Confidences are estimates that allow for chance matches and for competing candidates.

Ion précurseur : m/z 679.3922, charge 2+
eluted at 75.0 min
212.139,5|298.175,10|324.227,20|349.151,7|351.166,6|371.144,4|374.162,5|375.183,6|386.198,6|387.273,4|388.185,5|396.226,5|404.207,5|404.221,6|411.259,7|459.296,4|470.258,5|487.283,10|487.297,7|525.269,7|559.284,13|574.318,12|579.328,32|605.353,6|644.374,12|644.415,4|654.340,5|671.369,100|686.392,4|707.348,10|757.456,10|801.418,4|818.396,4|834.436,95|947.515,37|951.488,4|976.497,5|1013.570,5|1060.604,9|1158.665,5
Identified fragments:
m/z 404.22: y3 +QEK
m/z 574.32: y5 +AV
m/z 671.37: y6 +P
m/z 834.44: y7 +Y
m/z 947.52: y8 +I
m/z 1060.60: y9 +L
m/z 579.33: y10(2+) +P
m/z 298.18: b3 +SLP
m/z 411.26: b4 +L
m/z 386.20: y3-18
m/z 654.34: y6-17
m/z 324.23: internal LPL
m/z 396.23: internal PAVQ
m/z 525.27: internal PAVQE
Match: SLPLIYPAVQEK
Confidence: 99%
Competing matches: none found
Modified residues: none; Calculated monoisotopic mass: 1356.7653 Da; Error: +3.3 ppm; Matched intensity: 69%; Cleavages seen: 7 of 11; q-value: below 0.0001; Source protein: GPI mannosyltransferase 2 (gpi18, Q09712); Taxon: Schizosaccharomyces pombe; Neutral mass: 1356.770 Da; Stretches of unproven order: S1-L2, A8-V9, Q10-K12

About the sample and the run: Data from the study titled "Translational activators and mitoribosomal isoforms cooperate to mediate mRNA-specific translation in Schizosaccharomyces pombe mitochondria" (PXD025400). Source species: Schizosaccharomyces pombe 927. The sample: material: mitochondria; extract: anti-cMyc immunoprecipitate. Digestion: trypsin. Which instrument? timsTOF Pro.